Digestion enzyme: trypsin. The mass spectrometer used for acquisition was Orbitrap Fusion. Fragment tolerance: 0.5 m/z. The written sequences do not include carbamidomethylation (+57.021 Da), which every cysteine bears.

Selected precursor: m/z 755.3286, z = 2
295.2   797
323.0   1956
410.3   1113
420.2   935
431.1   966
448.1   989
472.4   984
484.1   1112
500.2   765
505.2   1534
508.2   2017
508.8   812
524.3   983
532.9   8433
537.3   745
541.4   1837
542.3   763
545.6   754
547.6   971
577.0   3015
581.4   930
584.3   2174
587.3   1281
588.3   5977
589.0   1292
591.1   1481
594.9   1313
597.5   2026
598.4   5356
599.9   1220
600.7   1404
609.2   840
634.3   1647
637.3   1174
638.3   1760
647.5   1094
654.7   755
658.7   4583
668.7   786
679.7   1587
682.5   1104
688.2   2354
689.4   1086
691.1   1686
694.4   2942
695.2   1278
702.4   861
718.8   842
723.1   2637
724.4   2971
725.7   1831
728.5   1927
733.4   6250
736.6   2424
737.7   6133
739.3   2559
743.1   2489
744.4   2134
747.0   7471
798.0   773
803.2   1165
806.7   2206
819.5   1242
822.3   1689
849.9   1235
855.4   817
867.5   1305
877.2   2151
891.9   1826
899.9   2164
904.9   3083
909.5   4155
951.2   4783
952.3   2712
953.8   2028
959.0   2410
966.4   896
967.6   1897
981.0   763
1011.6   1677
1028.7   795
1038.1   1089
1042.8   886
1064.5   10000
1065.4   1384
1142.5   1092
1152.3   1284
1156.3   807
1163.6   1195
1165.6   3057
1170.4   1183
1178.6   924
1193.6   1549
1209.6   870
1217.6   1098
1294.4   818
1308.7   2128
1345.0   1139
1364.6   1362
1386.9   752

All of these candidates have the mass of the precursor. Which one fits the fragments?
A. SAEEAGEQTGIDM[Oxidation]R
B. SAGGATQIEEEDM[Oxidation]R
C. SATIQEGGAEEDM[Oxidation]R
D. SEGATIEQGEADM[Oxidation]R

D - SEGATIEQGEADM[Oxidation]R.

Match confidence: confident
Interpreted peaks: 508.2: y4; 637.3: y5; 694.4: y6; 822.3: y7; 951.2: y8; 1064.5: y9; 532.9: y9(2+); 1165.6: y10; 647.5: y12(2+); 688.2: b7; 420.2: y3-NH3; 541.4: b6-H2O; 855.4: b9-H2O; 1170.4: b12-H2O; 542.3: b6-H2O 13C; 689.4: b7 13C; 952.3: y8 13C; 1065.4: y9 13C